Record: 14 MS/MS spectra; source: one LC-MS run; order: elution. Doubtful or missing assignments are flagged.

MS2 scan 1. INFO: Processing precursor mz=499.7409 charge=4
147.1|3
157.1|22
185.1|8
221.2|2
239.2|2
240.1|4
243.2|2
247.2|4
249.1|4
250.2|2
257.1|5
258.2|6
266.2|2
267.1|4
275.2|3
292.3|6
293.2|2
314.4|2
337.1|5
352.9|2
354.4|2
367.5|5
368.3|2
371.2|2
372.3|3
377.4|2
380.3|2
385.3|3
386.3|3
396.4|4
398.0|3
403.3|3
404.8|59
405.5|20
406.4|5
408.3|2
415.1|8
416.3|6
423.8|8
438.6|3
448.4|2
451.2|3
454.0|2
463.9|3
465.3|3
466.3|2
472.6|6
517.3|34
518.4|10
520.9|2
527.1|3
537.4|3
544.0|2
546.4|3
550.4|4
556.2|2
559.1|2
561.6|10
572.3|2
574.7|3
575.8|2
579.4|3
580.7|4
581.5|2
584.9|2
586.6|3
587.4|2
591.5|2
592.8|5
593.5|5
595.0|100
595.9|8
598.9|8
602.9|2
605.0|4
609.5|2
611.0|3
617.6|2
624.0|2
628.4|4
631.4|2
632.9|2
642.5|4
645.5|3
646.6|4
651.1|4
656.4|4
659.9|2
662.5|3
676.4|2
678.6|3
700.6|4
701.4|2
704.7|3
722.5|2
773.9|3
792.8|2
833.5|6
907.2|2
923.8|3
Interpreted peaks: 147.1: y1 +K, 275.2: y2 +Q, 403.3: y3 +Q, 517.3: y4 +N, 404.8: y6^2 +YK, 561.6: y13^3, 185.1: b2 +AL, 451.2: b4 +EH, 579.4: b5 +K, 595.0: b10^2, 157.1: a2, 518.4: y4 13C
Potential peptides:
- ALEHKVDLEDYKNQQK with a calcium ion in place of two protons (+37.947 Da); the site is not settled [0.90]

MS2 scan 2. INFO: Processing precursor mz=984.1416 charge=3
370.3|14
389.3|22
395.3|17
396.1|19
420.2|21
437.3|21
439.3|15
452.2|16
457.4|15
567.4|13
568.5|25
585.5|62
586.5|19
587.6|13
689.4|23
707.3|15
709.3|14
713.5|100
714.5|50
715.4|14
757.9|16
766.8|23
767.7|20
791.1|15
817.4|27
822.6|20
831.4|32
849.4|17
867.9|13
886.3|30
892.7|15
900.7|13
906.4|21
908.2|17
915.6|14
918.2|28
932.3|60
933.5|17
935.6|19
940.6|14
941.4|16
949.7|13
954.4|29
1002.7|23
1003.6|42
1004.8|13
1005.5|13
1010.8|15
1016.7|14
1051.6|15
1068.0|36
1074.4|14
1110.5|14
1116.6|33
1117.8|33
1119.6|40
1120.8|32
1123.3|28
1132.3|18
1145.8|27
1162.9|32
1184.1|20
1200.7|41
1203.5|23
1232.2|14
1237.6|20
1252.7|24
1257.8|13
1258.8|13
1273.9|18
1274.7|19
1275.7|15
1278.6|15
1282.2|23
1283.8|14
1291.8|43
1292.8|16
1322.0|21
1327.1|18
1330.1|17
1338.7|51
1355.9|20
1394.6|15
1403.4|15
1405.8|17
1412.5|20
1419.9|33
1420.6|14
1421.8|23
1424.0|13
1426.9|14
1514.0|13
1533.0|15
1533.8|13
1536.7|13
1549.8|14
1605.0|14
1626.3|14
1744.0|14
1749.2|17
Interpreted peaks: no ion series assigned
Potential peptides: unidentified

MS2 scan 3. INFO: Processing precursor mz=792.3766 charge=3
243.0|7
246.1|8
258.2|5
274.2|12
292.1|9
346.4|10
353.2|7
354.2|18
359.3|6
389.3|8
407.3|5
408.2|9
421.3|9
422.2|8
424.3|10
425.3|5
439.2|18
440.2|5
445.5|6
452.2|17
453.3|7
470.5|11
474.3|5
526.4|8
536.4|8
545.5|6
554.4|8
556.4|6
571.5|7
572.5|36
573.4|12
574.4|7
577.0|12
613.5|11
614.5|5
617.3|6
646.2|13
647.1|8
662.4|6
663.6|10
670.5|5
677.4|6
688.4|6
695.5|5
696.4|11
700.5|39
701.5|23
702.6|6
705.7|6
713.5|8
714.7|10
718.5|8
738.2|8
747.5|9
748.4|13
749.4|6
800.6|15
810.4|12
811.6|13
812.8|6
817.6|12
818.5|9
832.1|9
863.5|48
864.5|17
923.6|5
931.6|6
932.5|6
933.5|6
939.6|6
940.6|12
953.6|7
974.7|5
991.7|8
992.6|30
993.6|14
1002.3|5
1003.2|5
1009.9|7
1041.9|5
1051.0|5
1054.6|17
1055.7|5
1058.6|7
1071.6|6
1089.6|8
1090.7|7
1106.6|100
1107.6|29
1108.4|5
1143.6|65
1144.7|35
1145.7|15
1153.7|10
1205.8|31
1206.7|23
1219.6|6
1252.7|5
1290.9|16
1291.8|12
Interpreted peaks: 389.3: y3 +LEK, 526.4: y4 +H, 613.5: y5 +S, 700.5: y6 +S, 863.5: y7 +Y, 992.6: y8 +E, 1106.6: y9 +N, 1205.8: y10 +V, 832.1: y14^2, 953.6: y16^2 +KD, 1003.2: y17^2 +V, 713.5: b6, 1071.6: b9 +N(+0.98)EN, 536.4: b9^2, 258.2: y2-H2O, 1089.6: y9-NH3, 353.2: b3-H2O, 354.2: b3-NH3, 452.2: b4-H2O, 695.5: b6-H2O, 696.4: b6-NH3, 810.4: b7-H2O, 939.6: b8-H2O, 1054.6: b9-NH3, 577.0: b10-H2O^2, 1252.7: b11-NH3, 614.5: y5 13C, 701.5: y6 13C, 864.5: y7 13C, 993.6: y8 13C, 1055.7: b9-NH3 13C, 1090.7: y9-NH3 13C, 1107.6: y9 13C, 1206.7: y10 13C
Potential peptides:
- QNQVKDN(+0.98)ENVVNEYSSHLEK [0.65]
- QNQVKDNEN(+0.98)VVNEYSSHLEK [0.30]
These differ only in where the modification sits.

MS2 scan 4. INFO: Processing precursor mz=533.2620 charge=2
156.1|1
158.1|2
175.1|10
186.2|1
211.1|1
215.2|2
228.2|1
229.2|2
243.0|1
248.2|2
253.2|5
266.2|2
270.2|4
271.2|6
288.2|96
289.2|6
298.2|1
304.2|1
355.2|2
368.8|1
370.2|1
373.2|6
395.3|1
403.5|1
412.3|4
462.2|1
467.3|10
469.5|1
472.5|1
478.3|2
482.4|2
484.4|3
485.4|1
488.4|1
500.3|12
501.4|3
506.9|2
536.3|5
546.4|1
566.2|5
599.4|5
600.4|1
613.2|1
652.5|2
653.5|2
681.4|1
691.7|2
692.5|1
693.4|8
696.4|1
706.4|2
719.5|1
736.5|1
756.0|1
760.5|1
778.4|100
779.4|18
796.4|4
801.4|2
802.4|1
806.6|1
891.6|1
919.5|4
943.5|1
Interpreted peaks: 175.1: y1 +R, 288.2: y2 +L, 500.3: y4 +PD, 599.4: y5 +V, 412.3: y7^2 +SD(+21.98), 467.3: b4, 566.2: b5 +V, 778.4: b7 +PD, 270.2: y2-H2O, 271.2: y2-NH3, 501.4: y4 13C, 600.4: y5 13C, 779.4: b7 13C
Potential peptides:
- LESDVPDLR plus a sodium ion in place of a proton (+21.982 Da), site not determined [0.90]

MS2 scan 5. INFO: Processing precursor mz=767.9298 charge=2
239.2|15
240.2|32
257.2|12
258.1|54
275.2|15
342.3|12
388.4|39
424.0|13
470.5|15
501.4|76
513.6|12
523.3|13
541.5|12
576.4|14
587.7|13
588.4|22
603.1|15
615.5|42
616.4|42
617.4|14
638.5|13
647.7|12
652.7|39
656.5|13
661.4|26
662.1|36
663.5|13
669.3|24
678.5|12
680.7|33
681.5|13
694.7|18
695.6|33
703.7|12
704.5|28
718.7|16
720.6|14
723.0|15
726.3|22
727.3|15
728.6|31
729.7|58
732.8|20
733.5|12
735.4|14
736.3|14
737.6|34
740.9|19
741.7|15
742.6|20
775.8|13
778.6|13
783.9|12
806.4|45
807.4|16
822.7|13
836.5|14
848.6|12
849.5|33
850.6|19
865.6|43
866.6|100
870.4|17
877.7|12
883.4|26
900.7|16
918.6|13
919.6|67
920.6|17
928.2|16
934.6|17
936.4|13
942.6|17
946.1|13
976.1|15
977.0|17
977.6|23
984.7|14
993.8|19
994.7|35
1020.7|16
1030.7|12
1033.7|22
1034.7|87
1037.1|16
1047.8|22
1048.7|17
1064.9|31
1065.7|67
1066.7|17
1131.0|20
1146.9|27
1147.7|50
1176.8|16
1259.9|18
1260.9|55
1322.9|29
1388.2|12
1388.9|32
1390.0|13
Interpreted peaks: 275.2: y2 +QK, 388.4: y3 +L, 501.4: y4 +L, 616.4: y5 +N(+0.98), 729.7: y6 +I, 866.6: y7 +H, 994.7: y8 +Q, 1065.7: y9 +A, 1322.9: y11 +EQ, 662.1: y11^2, 718.7: y12^2 +I, 342.3: b3 +VIE, 541.5: b5 +QA, 806.4: b7 +QH, 919.6: b8 +I, 1034.7: b9 +N(+0.98), 1147.7: b10 +L, 1260.9: b11 +L, 1388.9: b12 +Q, 977.6: y8-NH3, 778.6: a7, 617.4: y5 13C, 807.4: b7 13C, 920.6: b8 13C, 1066.7: y9 13C, 1390.0: b12 13C
Potential peptides:
- VIEQAQHIN(+0.98)LLQK [0.98]

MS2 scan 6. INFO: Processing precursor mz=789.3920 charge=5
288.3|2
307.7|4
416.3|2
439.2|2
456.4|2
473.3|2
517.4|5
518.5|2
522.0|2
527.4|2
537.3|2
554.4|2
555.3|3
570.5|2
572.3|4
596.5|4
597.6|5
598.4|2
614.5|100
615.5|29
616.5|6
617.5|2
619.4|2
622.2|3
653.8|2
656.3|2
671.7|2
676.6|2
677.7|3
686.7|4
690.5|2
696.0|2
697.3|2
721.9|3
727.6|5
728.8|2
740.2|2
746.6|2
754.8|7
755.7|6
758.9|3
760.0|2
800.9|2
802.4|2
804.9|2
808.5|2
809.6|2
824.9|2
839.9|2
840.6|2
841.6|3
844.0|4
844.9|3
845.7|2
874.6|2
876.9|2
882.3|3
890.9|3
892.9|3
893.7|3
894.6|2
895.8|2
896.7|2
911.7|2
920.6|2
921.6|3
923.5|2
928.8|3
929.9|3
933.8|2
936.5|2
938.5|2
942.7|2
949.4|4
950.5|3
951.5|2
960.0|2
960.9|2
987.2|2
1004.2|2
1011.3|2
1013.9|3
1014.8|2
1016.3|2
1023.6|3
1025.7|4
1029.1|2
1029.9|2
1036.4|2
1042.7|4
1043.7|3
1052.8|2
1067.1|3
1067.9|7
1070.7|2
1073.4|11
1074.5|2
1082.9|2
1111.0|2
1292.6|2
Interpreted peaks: 416.3: y3 +KLR, 517.4: y4 +T, 614.5: y5 +P, 727.6: y6 +I, 841.6: y7 +N, 1042.7: y9 +NS, 473.3: b4, 572.3: b5 +V, 936.5: b8 +VNE(+21.98), 1023.6: b17^2, 596.5: y5-H2O, 1025.7: y9-NH3, 555.3: b5-NH3, 518.5: y4 13C, 615.5: y5 13C, 728.8: y6 13C, 1043.7: y9 13C
Potential peptides:
- DNENVVNEYSSHLEKHQLYIHETVNSNIPTKLR with a sodium ion in place of a proton (+21.982 Da); the site is not settled [0.90]

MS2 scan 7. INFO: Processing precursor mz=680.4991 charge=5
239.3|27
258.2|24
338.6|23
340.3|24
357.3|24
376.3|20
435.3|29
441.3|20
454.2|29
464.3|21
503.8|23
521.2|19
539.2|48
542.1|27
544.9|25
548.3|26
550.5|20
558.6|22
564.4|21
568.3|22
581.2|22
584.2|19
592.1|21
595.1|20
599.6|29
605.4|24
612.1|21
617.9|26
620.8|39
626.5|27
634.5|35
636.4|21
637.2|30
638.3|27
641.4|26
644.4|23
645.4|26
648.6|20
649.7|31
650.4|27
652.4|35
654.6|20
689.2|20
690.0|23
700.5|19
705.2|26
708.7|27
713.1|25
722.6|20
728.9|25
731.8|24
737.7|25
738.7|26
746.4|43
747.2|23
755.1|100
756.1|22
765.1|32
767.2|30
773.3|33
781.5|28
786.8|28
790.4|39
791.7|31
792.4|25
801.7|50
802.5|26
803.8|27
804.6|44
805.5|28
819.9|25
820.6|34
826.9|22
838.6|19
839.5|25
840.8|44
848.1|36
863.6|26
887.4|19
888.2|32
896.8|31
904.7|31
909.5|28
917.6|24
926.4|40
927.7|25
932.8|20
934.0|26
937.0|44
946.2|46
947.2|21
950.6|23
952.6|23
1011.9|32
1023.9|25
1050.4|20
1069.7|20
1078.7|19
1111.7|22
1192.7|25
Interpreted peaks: no ion series assigned
Potential peptides: no reliable match

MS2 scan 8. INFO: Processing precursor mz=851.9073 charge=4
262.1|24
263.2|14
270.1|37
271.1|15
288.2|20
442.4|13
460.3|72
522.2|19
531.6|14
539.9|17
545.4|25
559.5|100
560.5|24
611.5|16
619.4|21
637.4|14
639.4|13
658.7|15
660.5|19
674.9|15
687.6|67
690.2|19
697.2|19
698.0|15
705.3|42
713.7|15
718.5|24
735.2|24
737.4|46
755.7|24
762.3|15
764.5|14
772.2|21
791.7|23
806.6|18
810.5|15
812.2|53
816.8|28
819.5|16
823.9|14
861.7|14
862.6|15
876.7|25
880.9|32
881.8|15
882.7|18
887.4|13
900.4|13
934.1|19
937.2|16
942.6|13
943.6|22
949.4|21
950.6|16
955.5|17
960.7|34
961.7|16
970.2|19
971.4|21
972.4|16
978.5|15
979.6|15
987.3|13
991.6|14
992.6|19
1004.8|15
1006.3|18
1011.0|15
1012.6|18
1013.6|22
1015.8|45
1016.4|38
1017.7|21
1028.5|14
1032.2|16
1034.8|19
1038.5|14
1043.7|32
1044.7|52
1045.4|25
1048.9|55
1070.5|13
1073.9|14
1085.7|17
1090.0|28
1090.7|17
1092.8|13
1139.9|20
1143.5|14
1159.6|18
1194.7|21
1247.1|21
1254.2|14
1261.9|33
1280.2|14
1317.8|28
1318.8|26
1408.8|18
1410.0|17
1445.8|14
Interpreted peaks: 288.2: y2 +LR, 460.3: y4 +AT, 559.5: y5 +V, 687.6: y6 +K, 960.7: y8 +LC(+57.02), 1261.9: y11 +GDE, 1408.8: y12 +F, 705.3: y12^2, 880.9: y15^2 +HTL, 937.2: y16^2 +L, 1044.7: y18^2 +KS, 1015.8: y27^3, 1048.9: y28^3 +V, 262.1: b2 +TC(+57.02), 900.4: b8, 971.4: b9 +A, 1028.5: b10 +G, 1317.8: b12 +C(+57.02)D(+14.02), 1445.8: b13 +K, 812.2: y14^2 or y21^3, 942.6: b17^2 or y8-H2O, 560.5: y5 13C, 961.7: y8 13C, 972.4: b9 13C, 1318.8: b12 13C, 1410.0: y12 13C
Potential peptides:
- TC(+57.02)VADESHAGC(+57.02)D(+14.02)KSLHTLFGDELC(+57.02)KVATLR [0.65]
- TC(+57.02)VADESHAGC(+57.02)DK(+14.02)SLHTLFGDELC(+57.02)KVATLR [0.10]
- TC(+57.02)VADE(+14.02)SHAGC(+57.02)DKSLHTLFGDELC(+57.02)KVATLR [0.05]
- TC(+57.02)VAD(+14.02)ESHAGC(+57.02)DKSLHTLFGDELC(+57.02)KVATLR [0.05]
These differ only in where the modification sits.

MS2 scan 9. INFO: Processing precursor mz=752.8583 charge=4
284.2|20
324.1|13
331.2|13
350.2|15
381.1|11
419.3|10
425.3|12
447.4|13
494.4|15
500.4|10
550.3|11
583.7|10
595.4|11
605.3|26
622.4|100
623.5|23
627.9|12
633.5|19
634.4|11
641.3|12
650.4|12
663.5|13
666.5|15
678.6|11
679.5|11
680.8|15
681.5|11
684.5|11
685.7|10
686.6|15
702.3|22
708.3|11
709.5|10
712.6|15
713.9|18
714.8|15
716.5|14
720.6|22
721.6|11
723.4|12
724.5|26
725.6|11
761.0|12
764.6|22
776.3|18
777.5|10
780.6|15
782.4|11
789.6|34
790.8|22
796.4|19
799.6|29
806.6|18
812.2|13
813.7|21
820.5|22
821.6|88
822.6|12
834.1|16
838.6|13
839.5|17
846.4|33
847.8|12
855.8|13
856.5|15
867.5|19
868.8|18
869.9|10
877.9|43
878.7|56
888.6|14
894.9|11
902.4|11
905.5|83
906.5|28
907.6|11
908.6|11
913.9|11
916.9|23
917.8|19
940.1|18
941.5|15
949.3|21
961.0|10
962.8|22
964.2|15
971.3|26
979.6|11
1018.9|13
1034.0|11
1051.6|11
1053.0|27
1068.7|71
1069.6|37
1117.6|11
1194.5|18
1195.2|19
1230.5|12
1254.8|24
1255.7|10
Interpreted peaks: 821.6: y15^2, 877.9: y16^2 +L, 971.3: y17^2 +W, 1053.0: y18^2 +Y, 1194.5: y21^2 +PGE, 622.4: b5, 905.5: b8 +PGE, 1068.7: b9 +Y, 1254.8: b10 +W, 846.4: b14^2, 623.5: b5 13C, 906.5: b8 13C, 1069.6: b9 13C, 1255.7: b10 13C
Potential peptides:
- KYC(+57.02)GIPGEYWLGNDKISQLTNMGPTK with a potassium ion in place of a proton (+37.956 Da); the site is not settled [0.90]

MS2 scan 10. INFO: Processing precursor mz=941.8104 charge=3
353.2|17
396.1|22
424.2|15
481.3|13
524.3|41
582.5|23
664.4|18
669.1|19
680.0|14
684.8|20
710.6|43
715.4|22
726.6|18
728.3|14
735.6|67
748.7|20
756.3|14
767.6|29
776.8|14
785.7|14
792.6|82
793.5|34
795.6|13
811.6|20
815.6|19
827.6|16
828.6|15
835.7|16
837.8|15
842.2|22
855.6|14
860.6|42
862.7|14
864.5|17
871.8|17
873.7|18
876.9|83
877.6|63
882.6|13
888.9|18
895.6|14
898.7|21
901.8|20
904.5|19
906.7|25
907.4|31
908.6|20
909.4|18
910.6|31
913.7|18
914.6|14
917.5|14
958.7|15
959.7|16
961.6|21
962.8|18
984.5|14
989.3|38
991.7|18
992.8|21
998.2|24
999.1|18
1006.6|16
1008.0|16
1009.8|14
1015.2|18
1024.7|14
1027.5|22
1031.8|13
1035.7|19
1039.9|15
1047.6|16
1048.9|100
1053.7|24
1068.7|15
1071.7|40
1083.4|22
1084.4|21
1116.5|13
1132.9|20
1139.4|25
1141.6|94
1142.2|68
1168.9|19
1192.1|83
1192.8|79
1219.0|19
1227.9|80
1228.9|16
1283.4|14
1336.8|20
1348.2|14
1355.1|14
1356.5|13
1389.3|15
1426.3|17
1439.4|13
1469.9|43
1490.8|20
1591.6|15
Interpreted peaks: 664.4: y5, 792.6: y7 +GA, 907.4: y8 +D, 1006.6: y9 +V, 1469.9: y13, 876.9: y15^2 +PW, 998.2: y17^2 +EL, 1048.9: y18^2 +T, 1141.6: y19^2 +W, 1192.1: y20^2 +T, 1227.9: y21^2 +A, 1071.7: b10, 989.3: y17-H2O^2, 710.6: b7-H2O, 811.6: b8-H2O, 1053.7: b10-H2O, 1336.8: b12-H2O, 669.1: b12-H2O^2, 726.6: b13^2 or y13-H2O^2, 735.6: y6 or y13^2, 793.5: y7 13C, 908.6: y8 13C
Potential peptides:
- LGAQATWTELPWPHTKVDGALC(+71.04)TEK [0.65]

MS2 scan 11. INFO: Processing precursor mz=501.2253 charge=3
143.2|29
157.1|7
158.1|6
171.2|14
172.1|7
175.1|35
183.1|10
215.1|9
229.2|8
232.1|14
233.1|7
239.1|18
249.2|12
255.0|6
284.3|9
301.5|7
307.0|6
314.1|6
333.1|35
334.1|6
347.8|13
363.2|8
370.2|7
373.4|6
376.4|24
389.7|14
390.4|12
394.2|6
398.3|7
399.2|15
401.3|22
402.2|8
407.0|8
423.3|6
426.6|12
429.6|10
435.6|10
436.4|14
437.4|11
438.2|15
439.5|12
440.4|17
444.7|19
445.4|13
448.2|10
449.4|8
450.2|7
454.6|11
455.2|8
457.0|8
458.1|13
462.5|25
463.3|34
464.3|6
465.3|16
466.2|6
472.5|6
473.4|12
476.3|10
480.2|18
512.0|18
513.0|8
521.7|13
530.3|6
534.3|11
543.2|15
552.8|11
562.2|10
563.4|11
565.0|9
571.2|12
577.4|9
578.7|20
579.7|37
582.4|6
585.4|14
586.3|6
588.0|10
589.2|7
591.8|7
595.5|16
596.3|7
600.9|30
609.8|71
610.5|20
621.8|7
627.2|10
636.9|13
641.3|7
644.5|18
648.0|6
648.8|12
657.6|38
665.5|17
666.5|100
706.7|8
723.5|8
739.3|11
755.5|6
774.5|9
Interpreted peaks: 175.1: y1 +R, 232.1: y2 +G, 333.1: y3 +T, 480.2: y4 +F, 609.8: y10^2, 666.5: y11^2 +I, 171.2: b2 +GL, 284.3: b3 +I, 399.2: b4 +D, 390.4: b7^2 +E(+37.95)VN, 512.0: b9^2 +QD, 585.4: b10^2 +F, 157.1: y1-H2O, 215.1: y2-NH3, 463.3: y4-NH3, 464.3: y4-NH3 13C
Potential peptides:
- GLIDEVNQDFTGR plus a calcium ion in place of two protons (+37.947 Da), site not determined [0.90]

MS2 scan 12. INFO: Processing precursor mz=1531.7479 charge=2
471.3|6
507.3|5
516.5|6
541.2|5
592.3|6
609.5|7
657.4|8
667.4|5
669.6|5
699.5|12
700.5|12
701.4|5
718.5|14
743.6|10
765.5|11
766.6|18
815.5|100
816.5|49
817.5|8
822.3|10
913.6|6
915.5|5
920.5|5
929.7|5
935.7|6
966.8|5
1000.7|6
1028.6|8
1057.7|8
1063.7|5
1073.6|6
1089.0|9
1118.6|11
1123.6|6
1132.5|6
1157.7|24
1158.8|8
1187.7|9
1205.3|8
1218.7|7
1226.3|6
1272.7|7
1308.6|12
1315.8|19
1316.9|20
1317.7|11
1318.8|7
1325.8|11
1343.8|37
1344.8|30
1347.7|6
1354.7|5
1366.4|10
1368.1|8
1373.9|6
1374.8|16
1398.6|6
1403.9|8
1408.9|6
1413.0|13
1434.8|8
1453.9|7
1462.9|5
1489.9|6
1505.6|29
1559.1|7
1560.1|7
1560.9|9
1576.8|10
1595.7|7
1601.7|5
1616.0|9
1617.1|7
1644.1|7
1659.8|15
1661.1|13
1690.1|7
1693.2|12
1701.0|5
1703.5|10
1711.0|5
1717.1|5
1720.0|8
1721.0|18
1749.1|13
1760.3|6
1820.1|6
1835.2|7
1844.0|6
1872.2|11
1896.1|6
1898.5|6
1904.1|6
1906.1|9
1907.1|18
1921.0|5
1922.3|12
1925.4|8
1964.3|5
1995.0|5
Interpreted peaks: 765.5: y6, 1316.9: y11, 1403.9: y12 +S, 1720.0: y15 +SQT, 1906.1: y17 +SV, 815.5: b7, 929.7: b8 +N, 1028.6: b9 +V, 1157.7: b10 +E, 1343.8: b12 +SV, 1659.8: b15 +SQT, 1921.0: b18 +SSS, 1616.0: y14-NH3, 1325.8: b12-H2O, 1904.1: b18-NH3, 516.5: a5, 1000.7: a9, 1315.8: a12, 816.5: b7 13C, 1158.8: b10 13C, 1317.7: y11 13C, 1344.8: b12 13C, 1617.1: y14-NH3 13C
Potential peptides:
- SVEDLRN(+0.98)NVESVSQTSSSTFEYITQLK [0.45]
- SVEDLRNN(+0.98)VESVSQTSSSTFEYITQLK [0.35]
These differ only in where the modification sits.

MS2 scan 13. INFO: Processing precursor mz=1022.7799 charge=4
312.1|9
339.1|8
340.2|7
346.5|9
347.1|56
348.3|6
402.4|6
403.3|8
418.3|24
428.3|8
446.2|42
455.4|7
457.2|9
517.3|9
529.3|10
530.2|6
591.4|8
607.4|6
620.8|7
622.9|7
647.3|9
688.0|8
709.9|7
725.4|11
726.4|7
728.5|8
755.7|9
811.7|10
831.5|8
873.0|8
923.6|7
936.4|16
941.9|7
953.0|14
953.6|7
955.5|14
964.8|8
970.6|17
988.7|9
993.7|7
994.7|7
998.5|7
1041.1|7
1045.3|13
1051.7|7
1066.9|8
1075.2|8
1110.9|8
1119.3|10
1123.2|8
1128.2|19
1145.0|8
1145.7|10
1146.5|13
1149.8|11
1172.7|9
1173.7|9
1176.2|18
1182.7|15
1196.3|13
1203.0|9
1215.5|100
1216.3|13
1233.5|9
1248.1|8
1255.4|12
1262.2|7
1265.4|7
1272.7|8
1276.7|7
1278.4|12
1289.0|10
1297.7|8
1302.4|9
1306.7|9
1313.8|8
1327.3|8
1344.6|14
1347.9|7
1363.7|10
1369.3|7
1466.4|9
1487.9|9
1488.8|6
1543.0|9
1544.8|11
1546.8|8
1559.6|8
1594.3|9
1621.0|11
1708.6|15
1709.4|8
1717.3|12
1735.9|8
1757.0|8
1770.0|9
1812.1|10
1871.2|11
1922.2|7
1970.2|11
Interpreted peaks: 964.8: y17^2, 1051.7: y18^2 +C(+71.04), 1546.8: y28^2, 1717.3: y32^2, 1145.0: y32^3, 446.2: b4, 936.4: b19^2, 1306.7: y24-H2O^2, 428.3: b4-H2O, 418.3: a4, 725.4: a7, 347.1: y3 or b3, 1182.7: b12 or y33^3, 1248.1: y35^3 or b35^3, 1871.2: y35^2 or b35^2
Potential peptides:
- AQFVPLPGSVSVEFAVAATDC(+71.04)IAKEVVDPTKC(+57.02)NLLAEK [0.25]

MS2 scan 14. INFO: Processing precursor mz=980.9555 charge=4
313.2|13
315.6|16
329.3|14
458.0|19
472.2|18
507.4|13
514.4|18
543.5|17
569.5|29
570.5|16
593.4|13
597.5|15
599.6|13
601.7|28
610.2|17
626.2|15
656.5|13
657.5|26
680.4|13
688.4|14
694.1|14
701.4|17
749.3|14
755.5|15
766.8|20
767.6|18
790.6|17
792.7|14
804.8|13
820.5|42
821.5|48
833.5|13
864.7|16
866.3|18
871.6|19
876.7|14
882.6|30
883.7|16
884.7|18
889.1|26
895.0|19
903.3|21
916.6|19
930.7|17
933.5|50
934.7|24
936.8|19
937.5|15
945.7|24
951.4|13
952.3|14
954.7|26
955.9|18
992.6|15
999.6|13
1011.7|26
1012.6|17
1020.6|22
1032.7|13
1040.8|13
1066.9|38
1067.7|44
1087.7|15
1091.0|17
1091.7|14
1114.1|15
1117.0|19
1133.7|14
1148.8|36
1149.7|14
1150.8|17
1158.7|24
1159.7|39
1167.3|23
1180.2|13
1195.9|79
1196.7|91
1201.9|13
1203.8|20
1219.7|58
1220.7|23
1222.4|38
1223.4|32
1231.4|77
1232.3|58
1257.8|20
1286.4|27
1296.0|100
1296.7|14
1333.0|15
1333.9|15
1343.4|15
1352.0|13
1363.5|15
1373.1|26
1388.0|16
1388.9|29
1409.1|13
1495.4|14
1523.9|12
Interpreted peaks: no ion series assigned
Potential peptides: unidentified

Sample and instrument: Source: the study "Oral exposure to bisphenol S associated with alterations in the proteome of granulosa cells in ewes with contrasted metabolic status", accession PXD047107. The analysed material came from Ovis aries. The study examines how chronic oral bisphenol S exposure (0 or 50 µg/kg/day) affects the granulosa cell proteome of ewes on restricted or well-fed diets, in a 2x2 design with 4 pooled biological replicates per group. Recorded for this sample: strain: Ile-de-France; material: granulosa cells from preovulatory follicles; fraction: gel band 2. For digestion, trypsin was used. Measurements were performed with LTQ Orbitrap Velos as the instrument. Fragments were measured at unit resolution, so match them within 0.5 m/z.